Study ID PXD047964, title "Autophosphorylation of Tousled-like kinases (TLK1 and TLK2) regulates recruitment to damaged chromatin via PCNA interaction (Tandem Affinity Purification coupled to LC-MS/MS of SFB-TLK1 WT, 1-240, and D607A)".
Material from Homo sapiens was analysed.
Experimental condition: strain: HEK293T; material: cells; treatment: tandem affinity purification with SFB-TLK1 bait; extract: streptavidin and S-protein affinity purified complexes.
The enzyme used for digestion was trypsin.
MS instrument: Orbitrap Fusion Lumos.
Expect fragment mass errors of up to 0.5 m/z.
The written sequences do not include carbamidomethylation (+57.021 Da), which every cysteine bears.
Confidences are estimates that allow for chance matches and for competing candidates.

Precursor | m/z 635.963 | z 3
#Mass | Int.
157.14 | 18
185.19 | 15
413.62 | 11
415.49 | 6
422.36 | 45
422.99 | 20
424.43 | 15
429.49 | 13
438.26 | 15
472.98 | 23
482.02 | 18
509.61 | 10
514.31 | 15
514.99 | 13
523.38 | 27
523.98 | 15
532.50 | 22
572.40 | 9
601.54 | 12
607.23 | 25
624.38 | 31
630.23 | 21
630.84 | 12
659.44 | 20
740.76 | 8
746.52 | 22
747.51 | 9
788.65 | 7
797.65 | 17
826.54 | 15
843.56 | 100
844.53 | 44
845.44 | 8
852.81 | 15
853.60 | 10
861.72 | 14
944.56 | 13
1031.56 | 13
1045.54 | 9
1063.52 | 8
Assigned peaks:
mz,ion
572.40,y5
659.44,y6 +S
746.52,y7 +S
843.56,y8 +P
422.36,y8++
944.56,y9 +T
1031.56,y10 +S
740.76,y14++
797.65,y15++ +N
861.72,y16++ +Q
607.23,y17+++ +P
185.19,b2 +SP
514.31,b5 +QNS
438.26,b8++ +HSH
482.02,b9++ +S
1063.52,b10 +T
532.50,b10++
624.38,b12++ +PS
826.54,y8-NH3
788.65,y15-H2O++
1045.54,b10-H2O
523.38,b10-H2O++
157.14,a2
472.98,y9++ or b9-H2O++
630.23,precursor-H2O+++
747.51,y7 isotope
844.53,y8 isotope
Peptide: SPQNSHSHSTPSSSVRPN
Reliability: almost certain, 99%
Molecular formula: C76H120N28O30 | Calculated mass: 1904.8725 Da | Intensity explained: 78% | Bond coverage: 11 of 17 | Taxon: Homo sapiens | Neutral mass: 1904.867 Da | Specificity: one end was not made by the enzyme | Order not shown by the fragments: H6-H8, S14-N18